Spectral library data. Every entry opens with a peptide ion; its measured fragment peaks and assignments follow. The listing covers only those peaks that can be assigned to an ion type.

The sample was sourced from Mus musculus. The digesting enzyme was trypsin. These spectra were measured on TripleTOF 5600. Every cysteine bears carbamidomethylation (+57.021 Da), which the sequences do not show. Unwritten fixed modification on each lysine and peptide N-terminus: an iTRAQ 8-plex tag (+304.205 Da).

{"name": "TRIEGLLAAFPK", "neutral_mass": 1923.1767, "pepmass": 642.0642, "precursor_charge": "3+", "masses": [548.3686, 451.3168, 1158.7278, 1229.7516, 974.6053, 1087.6804, 1376.8206, 1130.7161, 695.4414, 946.5978, 844.4768, 1201.7515, 804.4883, 766.4832, 545.3392, 431.2619, 861.5095, 1059.6804], "heights": [100, 75, 51, 37, 36, 30, 17, 15, 15, 15, 12, 12, 11, 10, 9, 9, 9, 9], "ion": ["y2", "y1", "b8", "b9", "b6", "b7", "b10", "a8", "y3", "a6", "b5-NH3", "a9", "b4", "y4", "b2-NH3", "b5^2", "b5", "a7"]}
Chance of being right: 99%